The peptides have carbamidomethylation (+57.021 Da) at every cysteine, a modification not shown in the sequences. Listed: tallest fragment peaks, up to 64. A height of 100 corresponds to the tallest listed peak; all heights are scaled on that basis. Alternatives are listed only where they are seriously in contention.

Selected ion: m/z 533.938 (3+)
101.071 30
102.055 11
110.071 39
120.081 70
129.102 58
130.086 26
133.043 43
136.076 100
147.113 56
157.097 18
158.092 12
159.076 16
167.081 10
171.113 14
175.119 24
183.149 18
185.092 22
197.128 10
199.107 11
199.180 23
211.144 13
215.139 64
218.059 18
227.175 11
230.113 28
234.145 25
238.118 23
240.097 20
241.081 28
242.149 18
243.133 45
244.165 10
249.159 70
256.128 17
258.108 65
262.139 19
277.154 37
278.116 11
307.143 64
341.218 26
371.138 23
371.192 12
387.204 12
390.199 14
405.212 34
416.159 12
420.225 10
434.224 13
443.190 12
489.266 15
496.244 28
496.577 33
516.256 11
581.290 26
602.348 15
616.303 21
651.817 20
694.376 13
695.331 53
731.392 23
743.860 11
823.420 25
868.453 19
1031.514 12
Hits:
* LPSAAEYHEIVQDK, 99%
Monoisotopic mass: 1598.7940 Da; Intensity explained: 44%; Bonds covered: 12 of 13; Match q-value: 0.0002; Neutral mass: 1598.792 Da; Order taken from the database: A5-E6
Fragment annotation: [(147.113, "y1 +K"), (262.139, "y2 +D"), (390.199, "y3 +Q"), (489.266, "y4 +V"), (602.348, "y5 +I"), (731.392, "y6 +E"), (868.453, "y7 +H"), (1031.514, "y8 +Y"), (516.256, "y8 2+"), (616.303, "y10 2+ +AE"), (651.817, "y11 2+ +A"), (695.331, "y12 2+ +S"), (743.860, "y13 2+ +P"), (496.244, "y13 3+"), (211.144, "b2 +LP"), (129.102, "y1-H2O"), (130.086, "y1-NH3"), (183.149, "a2"), (230.113, "internal SAA"), (238.118, "internal PSA-H2O"), (256.128, "internal PSA"), (341.218, "internal IVQ"), (101.071, "imm. Q"), (102.055, "imm. E"), (110.071, "imm. H"), (136.076, "imm. Y"), (496.577, "y13 3+ M+1")]

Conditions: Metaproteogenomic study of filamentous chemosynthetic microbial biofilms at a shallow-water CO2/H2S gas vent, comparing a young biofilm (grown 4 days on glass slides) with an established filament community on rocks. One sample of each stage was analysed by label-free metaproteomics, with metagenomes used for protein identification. Recorded for this sample: organism: microbial mat metagenome (Epsilon- and Gammaproteobacteria); material: filamentous microbial biofilm; setting: shallow-water marine gas vent, about 3 m depth; extract: total protein, Laemmli buffer and urea, in-gel trypsin digest; method: label-free nanoLC-MS/MS, C18, Q Exactive HF, data-dependent acquisition. Protein digestion was performed with trypsin.